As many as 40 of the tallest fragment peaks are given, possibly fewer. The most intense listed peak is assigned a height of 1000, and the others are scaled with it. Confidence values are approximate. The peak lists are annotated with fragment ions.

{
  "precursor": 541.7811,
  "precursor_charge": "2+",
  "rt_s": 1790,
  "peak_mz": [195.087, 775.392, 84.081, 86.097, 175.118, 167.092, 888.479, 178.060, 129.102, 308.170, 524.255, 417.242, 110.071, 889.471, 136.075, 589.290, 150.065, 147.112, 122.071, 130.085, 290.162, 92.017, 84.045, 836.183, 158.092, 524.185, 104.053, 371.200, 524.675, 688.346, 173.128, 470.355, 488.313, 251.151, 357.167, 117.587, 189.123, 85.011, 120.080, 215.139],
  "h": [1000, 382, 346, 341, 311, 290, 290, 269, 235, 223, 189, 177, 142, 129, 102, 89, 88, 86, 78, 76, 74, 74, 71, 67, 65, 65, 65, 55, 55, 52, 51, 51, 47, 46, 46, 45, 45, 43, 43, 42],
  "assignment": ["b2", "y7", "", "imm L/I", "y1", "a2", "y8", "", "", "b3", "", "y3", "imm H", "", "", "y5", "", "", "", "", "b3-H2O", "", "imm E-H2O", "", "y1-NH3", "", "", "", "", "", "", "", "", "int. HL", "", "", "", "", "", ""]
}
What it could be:
1. GHLSVGDLER | 0.99
Mods: none | Molecular formula: C45H75N15O16 | Theoretical neutral mass: 1081.5516 Da | Precursor mass error: -3.7 ppm | Matched intensity: 59% | Bond coverage: 5 of 9 | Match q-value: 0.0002

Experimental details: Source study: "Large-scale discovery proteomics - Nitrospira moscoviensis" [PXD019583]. Taxonomy: Nitrospira moscoviensis. Sample details: run type: fraction series; strain: M-1; genome: NZ_CP011801.1; material: cells; medium: NOB mineral salts medium with nitrite; setting: membrane bioreactor, steady state; extract: soluble protein fraction, high pH reversed-phase fractionated; fraction: high pH fraction 2. Protease for the digest: trypsin. The mass spectrometer used for acquisition was Q Exactive.